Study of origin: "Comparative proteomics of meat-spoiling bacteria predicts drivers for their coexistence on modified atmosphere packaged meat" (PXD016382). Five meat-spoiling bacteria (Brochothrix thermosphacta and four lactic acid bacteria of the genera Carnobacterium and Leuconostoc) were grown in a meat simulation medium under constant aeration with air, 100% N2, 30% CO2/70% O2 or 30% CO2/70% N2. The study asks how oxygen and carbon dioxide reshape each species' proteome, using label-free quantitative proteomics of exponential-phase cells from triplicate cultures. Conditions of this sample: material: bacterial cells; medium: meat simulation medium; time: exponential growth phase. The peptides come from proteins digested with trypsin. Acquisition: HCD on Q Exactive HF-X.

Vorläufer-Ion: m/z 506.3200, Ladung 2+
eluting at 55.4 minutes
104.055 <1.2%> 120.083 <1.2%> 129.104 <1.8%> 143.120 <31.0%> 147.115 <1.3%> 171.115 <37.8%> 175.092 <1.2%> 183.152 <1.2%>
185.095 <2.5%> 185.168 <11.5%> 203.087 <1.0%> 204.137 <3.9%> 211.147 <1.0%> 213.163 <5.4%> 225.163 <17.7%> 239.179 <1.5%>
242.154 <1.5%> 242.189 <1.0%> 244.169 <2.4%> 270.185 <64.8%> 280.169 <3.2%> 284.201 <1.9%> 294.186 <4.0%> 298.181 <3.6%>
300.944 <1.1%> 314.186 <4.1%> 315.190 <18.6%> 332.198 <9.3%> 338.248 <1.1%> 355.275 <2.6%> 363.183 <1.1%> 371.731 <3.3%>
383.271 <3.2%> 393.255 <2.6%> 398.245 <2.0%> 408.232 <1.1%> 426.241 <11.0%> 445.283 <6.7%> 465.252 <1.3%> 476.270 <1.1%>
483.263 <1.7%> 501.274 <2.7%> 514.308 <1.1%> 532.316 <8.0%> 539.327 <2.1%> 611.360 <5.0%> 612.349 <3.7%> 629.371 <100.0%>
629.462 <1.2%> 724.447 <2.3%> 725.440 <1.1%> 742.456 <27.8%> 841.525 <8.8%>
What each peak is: 629.37 (y6) | 270.19 (b3) | 171.12 (b2) | 143.12 (a2) | 742.46 (y7) | 315.19 (y6^2+) | 185.17 (LV-CO internal) | 426.24 (PSLQ internal) | 332.20 (y3) | 841.53 (y8) | 532.32 (y5) | 445.28 (y4) | 213.16 (LV internal) | 611.36 (y6-H2O) | 314.19 (y3-H2O) | 204.14 (y2) | 612.35 (y6-NH3) | 298.18 (LPS internal) | 371.73 (y7^2+) | 280.17 (LPS-H2O internal) | 383.27 (b4) | 355.28 (a4) | 185.10 (PS internal) | 724.45 (y7-H2O) | 129.10 (y1-H2O) | 483.26 (PSLQG internal) | 242.15 (LQ internal) | 147.12 (y1) | 183.15 (LP-CO internal) | 514.31 (y5-H2O) | 242.19 (a3) | 211.15 (LP internal)
Assignment: GLVLPSLQGK
Posterior probability: 99%
Molecular formula: C46H82N12O13 | Theoretical neutral mass: 1010.6124 Da | Bonds covered: 8 of 9 | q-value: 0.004 | Taxon: Carnobacterium divergens | Precursor neutral mass: 1010.625 Da | Stretches of unproven order: G1-L2